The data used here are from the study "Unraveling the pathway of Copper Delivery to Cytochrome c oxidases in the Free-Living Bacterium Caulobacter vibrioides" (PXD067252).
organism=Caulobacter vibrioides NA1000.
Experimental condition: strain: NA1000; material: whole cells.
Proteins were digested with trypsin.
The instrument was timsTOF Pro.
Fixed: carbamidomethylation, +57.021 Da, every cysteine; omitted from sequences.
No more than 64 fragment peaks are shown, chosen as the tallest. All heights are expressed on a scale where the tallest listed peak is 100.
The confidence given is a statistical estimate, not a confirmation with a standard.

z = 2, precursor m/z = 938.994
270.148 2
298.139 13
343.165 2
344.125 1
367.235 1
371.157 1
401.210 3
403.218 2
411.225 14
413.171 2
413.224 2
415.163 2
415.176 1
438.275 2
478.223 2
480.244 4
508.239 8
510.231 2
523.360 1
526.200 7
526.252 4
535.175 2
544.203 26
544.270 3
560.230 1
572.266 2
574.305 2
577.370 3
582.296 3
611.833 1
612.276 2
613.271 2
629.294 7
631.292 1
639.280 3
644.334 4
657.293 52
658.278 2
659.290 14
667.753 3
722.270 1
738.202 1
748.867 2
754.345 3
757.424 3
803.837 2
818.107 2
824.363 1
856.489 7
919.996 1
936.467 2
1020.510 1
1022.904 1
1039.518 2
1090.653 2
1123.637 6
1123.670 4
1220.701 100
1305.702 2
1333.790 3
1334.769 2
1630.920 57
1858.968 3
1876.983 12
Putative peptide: DMPAELPPGLVLAATPER
Certainty: high
Not ruled out: nothing close
PTMs: none
Calculated mass: 1875.9764 Da
Matched intensity: 76%
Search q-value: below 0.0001
Order not shown by the fragments: D1-M2, P8-L10, A13-T15, P16-R18
Labelled peaks:
298.14,int. PAE
344.13,b3
367.24,int. PGLV
401.21,y3
411.23,int. PAEL
415.16,b4
526.20,b5-H2O
544.20,b5
577.37,int. PPGLVL
629.29,a6
639.28,b6-H2O
644.33,y6
657.29,b6
754.35,b7
757.42,y7
856.49,y8
1123.64,y11
1220.70,y12
1333.79,y13
1630.92,y16
1876.98,precursor